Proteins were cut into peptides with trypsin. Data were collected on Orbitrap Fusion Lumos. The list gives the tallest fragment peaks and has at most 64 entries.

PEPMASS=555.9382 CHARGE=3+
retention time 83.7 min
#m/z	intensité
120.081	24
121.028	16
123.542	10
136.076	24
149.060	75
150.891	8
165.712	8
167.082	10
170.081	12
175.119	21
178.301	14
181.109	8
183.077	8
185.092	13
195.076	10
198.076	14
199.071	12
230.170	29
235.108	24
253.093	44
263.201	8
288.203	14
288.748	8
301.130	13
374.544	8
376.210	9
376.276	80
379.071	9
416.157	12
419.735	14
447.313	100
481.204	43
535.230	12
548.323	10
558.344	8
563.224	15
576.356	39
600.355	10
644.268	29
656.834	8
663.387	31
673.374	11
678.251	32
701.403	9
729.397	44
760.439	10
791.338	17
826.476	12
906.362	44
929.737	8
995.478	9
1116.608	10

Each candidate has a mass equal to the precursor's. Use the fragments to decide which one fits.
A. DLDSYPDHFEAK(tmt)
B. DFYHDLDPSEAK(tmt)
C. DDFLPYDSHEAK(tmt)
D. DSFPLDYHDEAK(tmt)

Candidate B: DFYHDLDPSEAK(tmt). Matches among the b and y ions: 3 for A, 9 for B, 3 for C and 3 for D.

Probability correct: 0.99
Ion assignments: 120.081 -> immonium F, 136.076 -> immonium Y, 167.082 -> internal PS-18, 185.092 -> internal PS, 230.170 -> cleaved tag, 235.108 -> a2, 253.093 -> internal HD, 301.130 -> internal YH, 376.276 -> y1, 416.157 -> internal YHD, 447.313 -> y2, 481.204 -> internal HDLD, 535.230 -> a4, 558.344 -> y3-18, 563.224 -> b4, 576.356 -> y3, 663.387 -> y4, 678.251 -> b5, 760.439 -> y5, 791.338 -> b6, 906.362 -> b7